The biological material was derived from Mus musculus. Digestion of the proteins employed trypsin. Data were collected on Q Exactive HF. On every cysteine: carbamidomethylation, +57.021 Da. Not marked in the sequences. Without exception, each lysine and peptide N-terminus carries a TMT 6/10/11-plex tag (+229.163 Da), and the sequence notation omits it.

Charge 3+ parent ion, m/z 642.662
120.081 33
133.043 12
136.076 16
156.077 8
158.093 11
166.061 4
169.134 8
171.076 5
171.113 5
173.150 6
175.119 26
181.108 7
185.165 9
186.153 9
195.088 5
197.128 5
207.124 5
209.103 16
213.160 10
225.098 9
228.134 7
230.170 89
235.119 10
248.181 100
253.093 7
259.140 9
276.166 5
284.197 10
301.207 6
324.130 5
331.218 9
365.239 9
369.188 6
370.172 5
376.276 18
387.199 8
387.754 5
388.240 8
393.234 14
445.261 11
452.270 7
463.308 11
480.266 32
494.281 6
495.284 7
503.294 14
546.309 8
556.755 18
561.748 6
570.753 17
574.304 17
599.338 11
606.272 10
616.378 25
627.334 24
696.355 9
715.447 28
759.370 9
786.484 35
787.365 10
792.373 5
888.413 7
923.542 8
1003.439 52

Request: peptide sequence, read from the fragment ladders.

Precursor m/z = 642.662, charge = 3+, neutral mass = 1924.964 Da.

Here is the y series, read from the C-terminus and starting from water plus a proton (19.018):
y1 175.119: +156.101 = R
y2 276.166: +101.047 = T
y4 503.294: +227.128 = a gap that may be A + R, or L/I + N, or Q + V (this step gives no order)
y5 616.378: +113.084 = L/I
y6 715.447: +99.069 = V
y7 786.484: +71.037 = A
y8 923.542: +137.058 = H
From the last y ion to the intact peptide (MH+): 1002.43 = residues not identified by this step

b ions read from the N-terminal end; the starting point is a proton (1.007):
b1 393.234: +392.227 = Y with the terminal +229.16
b2 480.266: +87.032 = S
b3 627.334: +147.068 = F
b4 787.365: +160.031 = C(+57.02)
b5 888.413: +101.048 = T
b6 1003.439: +115.026 = D

Combined: YSFCTDHAVL{227.128}TR. These steps give only the mass of each gap. Any L could be I.

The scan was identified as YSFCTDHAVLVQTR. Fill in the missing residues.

227.128: VQ, 227.127 by calculation
Calculated mass 1924.967 Da; observed 1924.964 Da.

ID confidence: 99%
Ions assigned: 120.081 = Imm-F | 133.043 = Imm-C(cam) | 136.076 = Imm-Y | 158.093 = y1-NH3+ | 171.113 = int AV | 175.119 = y1+ | 181.108 = int HA-CO | 185.165 = int VL-CO | 209.103 = int HA | 213.160 = int VL | 225.098 = int DH-CO | 228.134 = int VQ | 230.170 = whole tag | 253.093 = int DH | 259.140 = y2-NH3+ | 276.166 = y2+ | 284.197 = int AVL | 324.130 = int DHA | 365.239 = a1+ | 387.199 = y3-NH3+ | 393.234 = b1+ | 452.270 = a2+ | 480.266 = b2+ | 503.294 = y4+ | 561.748 = b7-H2O++ | 570.753 = b7++ | 599.338 = a3+ | 606.272 = b8++ | 616.378 = y5+ | 627.334 = b3+ | 715.447 = y6+ | 759.370 = a4+ | 786.484 = y7+ | 787.365 = b4+ | 888.413 = b5+ | 923.542 = y8+ | 1003.439 = b6+